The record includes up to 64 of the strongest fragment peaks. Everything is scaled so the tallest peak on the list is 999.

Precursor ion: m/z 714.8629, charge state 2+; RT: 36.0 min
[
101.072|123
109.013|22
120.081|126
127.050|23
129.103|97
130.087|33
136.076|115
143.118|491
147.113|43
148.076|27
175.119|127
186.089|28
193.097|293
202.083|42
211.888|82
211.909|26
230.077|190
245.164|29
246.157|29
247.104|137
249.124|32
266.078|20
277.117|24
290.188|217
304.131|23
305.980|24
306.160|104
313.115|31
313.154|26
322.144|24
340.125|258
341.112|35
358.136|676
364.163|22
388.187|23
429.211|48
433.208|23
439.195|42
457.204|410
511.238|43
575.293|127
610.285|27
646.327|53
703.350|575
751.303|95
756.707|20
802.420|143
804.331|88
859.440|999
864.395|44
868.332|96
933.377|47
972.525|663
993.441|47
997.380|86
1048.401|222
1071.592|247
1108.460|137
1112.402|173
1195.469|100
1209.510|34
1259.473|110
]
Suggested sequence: (cam)-DGQVIGVGAGQQSR
Estimated probability: 45%
Runners-up: D(cam)GQVIGVGAGQQSR (confidence 20%)
These differ only in where the modification sits.
Observed mass: 1427.711 Da
Interpreted peaks for the leading candidate:
  101.072 immonium Q
  175.119 y(1)
  186.089 int. GQ
  202.083 a(2)
  230.077 b(2)
  340.125 b(3)-18
  341.112 b(3)-17
  358.136 b(3)
  429.211 a(4)
  439.195 b(4)-18
  457.204 b(4)
  575.293 y(5)
  610.285 b(6)-17
  646.327 y(6)
  703.350 y(7)
  802.420 y(8)
  859.440 y(9)
  972.525 y(10)
  1071.592 y(11)

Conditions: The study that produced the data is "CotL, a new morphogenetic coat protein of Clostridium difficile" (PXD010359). The sample analysed here came from Clostridioides difficile 630. Experimental condition: strain: 630; material: spores; extract: total spore proteins, urea 8 M. The proteins had been digested by trypsin. Fragmentation by HCD; spectra measured on Q Exactive HF.